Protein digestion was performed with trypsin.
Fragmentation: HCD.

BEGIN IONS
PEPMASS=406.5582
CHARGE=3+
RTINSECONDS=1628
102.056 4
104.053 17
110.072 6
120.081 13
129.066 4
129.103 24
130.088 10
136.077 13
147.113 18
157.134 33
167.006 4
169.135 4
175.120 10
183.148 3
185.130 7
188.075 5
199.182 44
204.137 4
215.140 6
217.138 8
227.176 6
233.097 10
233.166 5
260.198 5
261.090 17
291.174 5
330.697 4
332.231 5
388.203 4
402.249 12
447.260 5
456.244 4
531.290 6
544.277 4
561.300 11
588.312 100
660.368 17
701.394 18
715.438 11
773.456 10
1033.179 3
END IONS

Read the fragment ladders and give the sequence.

The uncharged mass of the precursor at m/z 406.5582 (3+) is 1216.653 Da.

y series, read from the C-terminus, starting from water plus a proton (19.018):
y1 147.113: +128.095 = K
y2 204.137: +57.024 = G
y3 332.231: +128.094 = K
y4 447.260: +115.029 = D
y5 561.300: +114.040 = N
y6 660.368: +99.068 = V
y7 773.456: +113.088 = L/I
Going from the last y ion to the whole peptide (MH+): 444.20 = a stretch that the mass alone does not identify

These steps get as far as <gap 444.20>LVNDKGK, leaving the gaps open. Leu and Ile weigh the same, so both are written L.

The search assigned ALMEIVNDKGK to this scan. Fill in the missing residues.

Gap 444.20 -> ALME (444.204)
Total: 1216.649 Da calculated, 1216.653 Da from the precursor.

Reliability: 99%
Peak assignments: {"E immonium": 102.056, "M immonium": 104.053, "y1-H2O": 129.103, "y1-NH3": 130.088, "y1": 147.113, "a2": 157.134, "b2": 185.130, "y2": 204.137, "y3": 332.231, "y4": 447.260, "y5-NH3": 544.277, "y5": 561.300, "y6": 660.368, "y7": 773.456}